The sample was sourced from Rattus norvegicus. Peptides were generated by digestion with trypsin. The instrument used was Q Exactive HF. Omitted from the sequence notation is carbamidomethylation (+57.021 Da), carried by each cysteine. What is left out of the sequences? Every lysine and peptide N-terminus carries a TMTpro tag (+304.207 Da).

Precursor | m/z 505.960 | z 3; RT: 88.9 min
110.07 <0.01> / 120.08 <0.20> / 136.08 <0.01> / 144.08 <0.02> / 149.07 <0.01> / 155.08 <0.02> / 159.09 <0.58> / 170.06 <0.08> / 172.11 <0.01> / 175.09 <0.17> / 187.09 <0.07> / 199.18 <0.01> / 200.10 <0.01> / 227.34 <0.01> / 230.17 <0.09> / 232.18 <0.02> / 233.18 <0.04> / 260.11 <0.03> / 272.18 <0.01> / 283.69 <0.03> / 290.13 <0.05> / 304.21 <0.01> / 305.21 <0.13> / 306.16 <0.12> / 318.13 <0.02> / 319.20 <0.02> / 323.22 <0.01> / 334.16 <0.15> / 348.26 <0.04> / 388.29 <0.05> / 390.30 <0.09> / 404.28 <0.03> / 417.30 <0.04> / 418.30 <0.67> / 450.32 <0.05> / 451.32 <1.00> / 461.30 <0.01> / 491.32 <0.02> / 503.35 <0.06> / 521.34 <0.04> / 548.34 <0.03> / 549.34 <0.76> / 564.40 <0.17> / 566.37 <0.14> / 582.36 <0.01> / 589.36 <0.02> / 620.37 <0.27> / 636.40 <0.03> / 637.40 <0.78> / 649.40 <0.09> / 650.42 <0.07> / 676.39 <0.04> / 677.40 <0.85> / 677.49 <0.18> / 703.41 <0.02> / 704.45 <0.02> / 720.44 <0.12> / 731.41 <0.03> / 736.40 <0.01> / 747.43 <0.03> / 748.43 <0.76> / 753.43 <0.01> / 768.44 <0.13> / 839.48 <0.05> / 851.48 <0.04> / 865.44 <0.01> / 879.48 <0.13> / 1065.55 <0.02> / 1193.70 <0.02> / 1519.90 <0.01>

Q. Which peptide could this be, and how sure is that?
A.
1) LMQAMWK, firm, 99%

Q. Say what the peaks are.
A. y1 451.32, b3 677.40, y2 637.40, b4 748.43, b2 549.34, b1 418.30, imm. W 159.09, y2-NH3 620.37, y3 768.44, b5 879.48, intact tag 305.21, a4 720.44, a1 390.30, a3 649.40, y4 839.48, int(MW-CO) 290.13, a5 851.48, a2 521.34, b4-NH3 731.41, int(MQ) 260.11, y2++ 319.20, int(MW) 318.13, b6 1065.55, int(QA) 200.10, int(QA-CO) 172.11

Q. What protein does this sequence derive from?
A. Calcium uptake protein 1, mitochondrial (Micu1, Q6P6Q9), residues 458 to 464; the same sequence is also encoded elsewhere (other genes: 1).